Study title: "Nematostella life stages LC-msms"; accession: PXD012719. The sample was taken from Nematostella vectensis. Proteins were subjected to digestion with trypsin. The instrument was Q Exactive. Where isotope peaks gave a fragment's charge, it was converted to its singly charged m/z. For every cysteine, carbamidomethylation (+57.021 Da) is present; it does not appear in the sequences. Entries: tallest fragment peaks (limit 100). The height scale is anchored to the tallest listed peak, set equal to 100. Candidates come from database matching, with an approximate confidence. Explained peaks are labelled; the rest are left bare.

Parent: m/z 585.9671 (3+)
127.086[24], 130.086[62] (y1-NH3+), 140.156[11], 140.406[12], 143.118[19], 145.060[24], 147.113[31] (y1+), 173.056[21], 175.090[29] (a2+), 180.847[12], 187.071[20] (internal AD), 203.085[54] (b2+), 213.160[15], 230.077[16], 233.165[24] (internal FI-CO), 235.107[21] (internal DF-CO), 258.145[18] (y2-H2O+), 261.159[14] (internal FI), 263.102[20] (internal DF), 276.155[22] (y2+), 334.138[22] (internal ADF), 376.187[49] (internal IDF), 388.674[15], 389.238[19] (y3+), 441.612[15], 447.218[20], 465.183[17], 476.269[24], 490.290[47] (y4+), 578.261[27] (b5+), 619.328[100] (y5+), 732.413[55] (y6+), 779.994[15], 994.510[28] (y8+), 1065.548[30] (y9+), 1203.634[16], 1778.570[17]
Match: AMIDFIADFLETIEK (confidence 0.99)
Theoretical neutral mass: 1754.8801 Da
Precursor mass error: -0.3 ppm
Intensity explained: 70%
Bonds covered: 10 of 14
Species: Nematostella vectensis